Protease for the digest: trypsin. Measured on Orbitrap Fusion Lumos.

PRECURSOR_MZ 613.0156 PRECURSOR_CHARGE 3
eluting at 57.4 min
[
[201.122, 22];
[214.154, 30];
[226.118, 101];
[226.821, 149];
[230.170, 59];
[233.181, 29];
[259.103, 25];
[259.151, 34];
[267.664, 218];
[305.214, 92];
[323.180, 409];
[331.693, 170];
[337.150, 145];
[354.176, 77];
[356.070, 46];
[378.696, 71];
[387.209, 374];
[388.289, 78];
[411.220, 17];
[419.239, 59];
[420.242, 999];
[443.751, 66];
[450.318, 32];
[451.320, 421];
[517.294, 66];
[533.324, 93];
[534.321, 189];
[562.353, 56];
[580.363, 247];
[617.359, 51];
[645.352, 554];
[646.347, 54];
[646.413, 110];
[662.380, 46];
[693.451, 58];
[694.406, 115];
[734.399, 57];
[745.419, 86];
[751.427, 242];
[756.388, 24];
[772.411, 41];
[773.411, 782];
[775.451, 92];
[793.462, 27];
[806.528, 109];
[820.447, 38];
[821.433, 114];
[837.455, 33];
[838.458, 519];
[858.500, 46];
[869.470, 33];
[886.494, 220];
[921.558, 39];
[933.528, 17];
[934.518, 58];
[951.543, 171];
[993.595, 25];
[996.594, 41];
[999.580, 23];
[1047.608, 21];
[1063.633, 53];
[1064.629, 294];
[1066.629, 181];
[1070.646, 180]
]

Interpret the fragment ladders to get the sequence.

Precursor m/z 613.0156 at 3+ works out to 1836.025 Da neutral mass.

Beginning at water plus a proton (19.018), read the y ions from the C-terminus:
y1 451.320: +432.302 = K(+304.21)
y2 580.363: +129.043 = E
y3 694.406: +114.043 = N
y4 751.427: +57.021 = G
y5 838.458: +87.031 = S
y6 951.543: +113.085 = L/I
y7 1064.629: +113.086 = L/I
Final y -> MH+: 772.40 = an unread stretch

b ions read from the N-terminal end; the starting point is a proton (1.007):
b1 420.242: +419.235 = D with the terminal +304.21
b2 517.294: +97.052 = P
b3 645.352: +128.058 = Q
b4 773.411: +128.059 = Q
b5 886.494: +113.083 = L/I
b6 999.580: +113.086 = L/I

It matches [+304.2071]-DPQQIISGNEK[+304.2071], which is 1836.024 Da by calculation. The ladders do not distinguish L from I.

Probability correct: 99%
Fragment assignments:
201.122,int IS
226.118,int PQ
259.103,int SGN
305.214,intact tag
354.176,int PQQ
411.220,y5-NH3^2
420.242,b1
451.320,y1
517.294,b2
562.353,y2-H2O
580.363,y2
617.359,a3
645.352,b3
694.406,y3
734.399,y4-NH3
745.419,a4
751.427,y4
756.388,b4-NH3
773.411,b4
820.447,y5-H2O
821.433,y5-NH3
838.458,y5
858.500,a5
869.470,b5-NH3
886.494,b5
933.528,y6-H2O
934.518,y6-NH3
951.543,y6
999.580,b6
1047.608,y7-NH3
1064.629,y7